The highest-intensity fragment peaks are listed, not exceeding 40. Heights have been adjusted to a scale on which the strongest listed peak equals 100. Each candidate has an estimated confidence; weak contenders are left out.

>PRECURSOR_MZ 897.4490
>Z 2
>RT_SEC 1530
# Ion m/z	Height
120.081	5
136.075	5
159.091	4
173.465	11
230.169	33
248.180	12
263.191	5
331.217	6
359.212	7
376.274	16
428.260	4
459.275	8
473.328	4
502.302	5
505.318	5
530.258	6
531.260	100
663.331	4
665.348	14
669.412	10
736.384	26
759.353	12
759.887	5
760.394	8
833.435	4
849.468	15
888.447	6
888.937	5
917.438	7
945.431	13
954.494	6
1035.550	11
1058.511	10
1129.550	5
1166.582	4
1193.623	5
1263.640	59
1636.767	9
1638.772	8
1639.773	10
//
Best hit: (+229.16)-EGDPMWIAC(+57.02)EK(+229.16) [high, 99%]
Theoretical neutral mass: 1792.8894 Da
Error: -3.3 ppm
Protein: Bromo domain-containing protein (CTHT_0038800, G0S8N9)
Residues the ladder does not order: G2-D3
Identified fragments: 376.27 is y1, 505.32 is y2, 665.35 is y3, 736.38 is y4, 849.47 is y5, 1035.55 is y6, 1166.58 is y7, 1263.64 is y8, 359.21 is b1, 531.26 is b3, 759.35 is b5, 945.43 is b6, 1058.51 is b7, 1129.55 is b8, 331.22 is a1, 917.44 is a6, 888.45 is precursor-H2O 2+, 888.94 is precursor-NH3 2+, 159.09 is W immonium, 230.17 is cleaved tag

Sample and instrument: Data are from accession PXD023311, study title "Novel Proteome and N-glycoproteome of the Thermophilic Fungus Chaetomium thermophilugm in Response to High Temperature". Sampled organism(s): Thermochaetoides thermophila. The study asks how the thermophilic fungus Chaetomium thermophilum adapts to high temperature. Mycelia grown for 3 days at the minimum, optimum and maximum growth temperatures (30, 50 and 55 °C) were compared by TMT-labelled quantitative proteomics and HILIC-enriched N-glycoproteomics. Conditions of this sample: strain: CGMCC 3.17990; material: mycelium; medium: CCM medium; time: 3 days growth; temperature: 30, 50 and 55 °C mixed in one TMT set; fraction: 9. Protein digestion was performed with trypsin. MS2 spectra: HCD, acquired on Q Exactive Plus.